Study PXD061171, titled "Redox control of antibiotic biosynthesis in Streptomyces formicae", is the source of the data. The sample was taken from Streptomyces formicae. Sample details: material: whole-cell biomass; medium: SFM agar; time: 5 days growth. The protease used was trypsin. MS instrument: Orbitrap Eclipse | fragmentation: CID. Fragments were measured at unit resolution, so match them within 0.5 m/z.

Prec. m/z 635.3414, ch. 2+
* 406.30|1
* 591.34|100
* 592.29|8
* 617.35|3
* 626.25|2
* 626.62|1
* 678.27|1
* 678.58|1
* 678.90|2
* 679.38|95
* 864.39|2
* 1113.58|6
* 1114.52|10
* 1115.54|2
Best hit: [TMTpro]-TASDPYVGR
Conf.: highly likely
Alternatives: -
Modifications: a TMTpro tag on the N-terminus
Calculated mass: 1268.6686 Da
Explained intensity: 88%
Bond coverage: 2 of 8
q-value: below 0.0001
Order not shown by the fragments: A2-D4, P5-R9
Matched peaks:
406.30: b1
591.34: y5
592.29: y5 isotope
679.38: b4
864.39: y8